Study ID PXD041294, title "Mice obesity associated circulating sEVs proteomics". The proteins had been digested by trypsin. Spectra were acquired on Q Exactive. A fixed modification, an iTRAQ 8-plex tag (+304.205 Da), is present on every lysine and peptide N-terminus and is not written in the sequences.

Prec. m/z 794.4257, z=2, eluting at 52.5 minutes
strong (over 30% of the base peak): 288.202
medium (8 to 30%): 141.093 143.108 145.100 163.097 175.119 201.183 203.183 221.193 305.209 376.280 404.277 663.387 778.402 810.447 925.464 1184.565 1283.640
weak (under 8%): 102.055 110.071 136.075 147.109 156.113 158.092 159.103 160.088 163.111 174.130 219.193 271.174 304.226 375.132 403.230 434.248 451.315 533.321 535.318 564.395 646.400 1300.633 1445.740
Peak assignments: 175.119 is y1 | 288.202 is y2 | 403.230 is y3 | 810.447 is y6 | 1184.565 is y9 | 404.277 is b1 | 535.318 is b2 | 663.387 is b3 | 778.402 is b4 | 925.464 is b5 | 1300.633 is b8 | 158.092 is y1-NH3 | 271.174 is y2-NH3 | 1283.640 is b8-NH3 | 376.280 is a1 | 375.132 is internal MQD | 305.209 is whole tag
Hits:
- VMQDFFIDLR - confident
Observed mass: 1586.837 Da